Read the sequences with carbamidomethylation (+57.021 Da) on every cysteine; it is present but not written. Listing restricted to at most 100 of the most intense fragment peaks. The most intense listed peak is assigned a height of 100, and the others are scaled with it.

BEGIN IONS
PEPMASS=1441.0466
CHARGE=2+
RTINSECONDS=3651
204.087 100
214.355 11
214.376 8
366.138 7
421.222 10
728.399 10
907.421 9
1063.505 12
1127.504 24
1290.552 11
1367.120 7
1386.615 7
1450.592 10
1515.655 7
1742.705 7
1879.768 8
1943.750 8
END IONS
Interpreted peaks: {"y(3)": 421.222, "y(7)": 907.421, "y(9)": 1127.504, "y(10)": 1290.552, "y(11)": 1450.592, "y(13)": 1742.705, "y(16)": 1943.750, "y(9)-CH4SO": 1063.505, "y(16)-CH4SO": 1879.768}
Suggested sequence: LTCNCECGGSYECYGYDEEIM(ox)VR (fairly high, 90%)
Modified residues: oxidation on M21; Molecular formula: C116H173N31O45S5; Theoretical neutral mass: 2880.0805 Da; Intensity explained: 38%; Bond coverage: 7 of 22; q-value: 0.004; From protein: Uncharacterized protein (DPMN_031324, A0A9D4RH80); Residues: 232-254; Measured neutral mass: 2880.079 Da

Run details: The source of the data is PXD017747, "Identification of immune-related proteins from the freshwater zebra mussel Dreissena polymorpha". Sampled organism(s): Dreissena polymorpha. Hemolymph centrifuged into hemocytes (Tri-reagent extraction) and plasma (acetone precipitation); short SDS-PAGE migration, single band, trypsin digestion; nanoLC C18 90 min gradient, Q Exactive HF data-dependent Top20, spectral counting. Proteolytic enzyme: trypsin. MS/MS acquired on Q Exactive HF.